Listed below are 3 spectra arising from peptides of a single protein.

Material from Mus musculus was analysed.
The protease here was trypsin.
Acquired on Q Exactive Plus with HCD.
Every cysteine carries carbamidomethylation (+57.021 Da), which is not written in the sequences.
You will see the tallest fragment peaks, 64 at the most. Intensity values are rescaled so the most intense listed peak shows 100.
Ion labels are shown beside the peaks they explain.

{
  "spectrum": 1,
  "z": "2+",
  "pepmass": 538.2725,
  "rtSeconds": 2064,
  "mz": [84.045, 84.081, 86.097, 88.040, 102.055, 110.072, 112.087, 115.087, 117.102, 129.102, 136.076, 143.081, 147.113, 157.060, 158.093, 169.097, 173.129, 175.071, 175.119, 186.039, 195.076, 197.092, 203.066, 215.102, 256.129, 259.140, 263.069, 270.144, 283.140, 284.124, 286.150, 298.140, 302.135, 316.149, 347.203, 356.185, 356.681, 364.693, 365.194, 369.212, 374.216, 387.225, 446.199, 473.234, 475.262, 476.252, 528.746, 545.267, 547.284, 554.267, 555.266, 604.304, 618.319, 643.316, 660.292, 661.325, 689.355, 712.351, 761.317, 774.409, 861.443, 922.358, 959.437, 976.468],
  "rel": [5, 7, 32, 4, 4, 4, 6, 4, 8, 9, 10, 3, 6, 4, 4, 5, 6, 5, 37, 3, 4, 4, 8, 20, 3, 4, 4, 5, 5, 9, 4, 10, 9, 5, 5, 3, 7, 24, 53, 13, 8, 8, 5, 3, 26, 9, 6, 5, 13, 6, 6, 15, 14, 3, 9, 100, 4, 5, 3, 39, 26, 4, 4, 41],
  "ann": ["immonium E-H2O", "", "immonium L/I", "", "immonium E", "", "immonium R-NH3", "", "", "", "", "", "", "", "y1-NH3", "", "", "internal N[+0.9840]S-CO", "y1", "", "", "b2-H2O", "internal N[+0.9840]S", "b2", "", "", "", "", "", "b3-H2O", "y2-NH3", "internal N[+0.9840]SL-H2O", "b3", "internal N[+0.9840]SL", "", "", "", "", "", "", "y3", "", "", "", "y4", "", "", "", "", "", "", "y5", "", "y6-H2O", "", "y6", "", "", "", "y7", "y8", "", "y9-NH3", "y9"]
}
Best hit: VN[+0.9840]SLGETAQR (secure)

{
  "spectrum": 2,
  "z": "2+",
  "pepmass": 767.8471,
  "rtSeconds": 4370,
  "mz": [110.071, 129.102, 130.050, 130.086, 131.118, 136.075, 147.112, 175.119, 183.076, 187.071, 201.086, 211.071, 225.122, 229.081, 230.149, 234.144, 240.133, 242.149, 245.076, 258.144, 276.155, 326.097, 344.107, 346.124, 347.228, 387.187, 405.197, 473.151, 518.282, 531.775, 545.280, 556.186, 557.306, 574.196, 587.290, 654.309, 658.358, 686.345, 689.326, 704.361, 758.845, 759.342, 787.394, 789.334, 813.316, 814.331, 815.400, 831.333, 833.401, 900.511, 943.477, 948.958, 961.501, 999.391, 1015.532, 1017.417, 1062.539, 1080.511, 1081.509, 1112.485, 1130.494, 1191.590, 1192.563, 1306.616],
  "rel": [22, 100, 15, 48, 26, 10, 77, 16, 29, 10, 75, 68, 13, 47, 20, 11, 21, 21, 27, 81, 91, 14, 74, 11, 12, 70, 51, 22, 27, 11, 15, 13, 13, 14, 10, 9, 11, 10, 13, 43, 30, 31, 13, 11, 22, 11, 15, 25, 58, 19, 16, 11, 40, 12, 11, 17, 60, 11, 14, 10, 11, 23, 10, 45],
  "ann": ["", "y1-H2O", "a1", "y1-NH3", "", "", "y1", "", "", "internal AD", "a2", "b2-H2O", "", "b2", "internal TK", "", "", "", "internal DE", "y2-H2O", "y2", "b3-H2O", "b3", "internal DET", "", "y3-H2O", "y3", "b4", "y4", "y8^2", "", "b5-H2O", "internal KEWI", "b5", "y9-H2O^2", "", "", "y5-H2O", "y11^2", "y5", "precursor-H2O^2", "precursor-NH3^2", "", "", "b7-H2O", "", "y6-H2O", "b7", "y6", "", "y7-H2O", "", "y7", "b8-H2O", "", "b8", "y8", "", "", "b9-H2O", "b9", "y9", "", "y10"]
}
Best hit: [+42.0106]-DADETKEWIEEK (probable)

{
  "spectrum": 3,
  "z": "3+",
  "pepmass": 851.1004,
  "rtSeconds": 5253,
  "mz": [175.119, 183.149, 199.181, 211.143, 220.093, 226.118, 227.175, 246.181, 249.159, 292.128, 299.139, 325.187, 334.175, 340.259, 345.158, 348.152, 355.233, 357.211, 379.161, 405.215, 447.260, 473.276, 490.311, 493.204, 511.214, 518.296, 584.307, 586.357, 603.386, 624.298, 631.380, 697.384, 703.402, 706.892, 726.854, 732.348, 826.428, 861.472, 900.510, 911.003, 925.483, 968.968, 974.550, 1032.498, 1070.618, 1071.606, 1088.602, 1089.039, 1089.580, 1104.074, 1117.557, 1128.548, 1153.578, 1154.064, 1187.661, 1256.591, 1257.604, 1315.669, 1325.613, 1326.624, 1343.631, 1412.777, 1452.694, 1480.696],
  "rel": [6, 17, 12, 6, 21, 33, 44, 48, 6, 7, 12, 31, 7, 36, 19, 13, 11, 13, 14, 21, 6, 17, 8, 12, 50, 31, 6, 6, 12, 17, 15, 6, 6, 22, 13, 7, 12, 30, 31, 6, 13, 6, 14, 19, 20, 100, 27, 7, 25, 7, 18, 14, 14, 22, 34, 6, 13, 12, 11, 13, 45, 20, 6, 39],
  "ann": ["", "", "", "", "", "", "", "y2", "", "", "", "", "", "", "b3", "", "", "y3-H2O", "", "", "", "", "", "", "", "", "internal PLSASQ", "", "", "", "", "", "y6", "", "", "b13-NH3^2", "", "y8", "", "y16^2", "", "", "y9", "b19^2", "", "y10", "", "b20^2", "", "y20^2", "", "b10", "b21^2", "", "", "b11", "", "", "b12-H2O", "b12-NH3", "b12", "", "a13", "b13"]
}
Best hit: ALCAEADRLQQSHPLSASQIQ[+0.9840]VK (probable)

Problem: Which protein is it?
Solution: Spectrin alpha chain, non-erythrocytic 1 (Sptan1, P16546).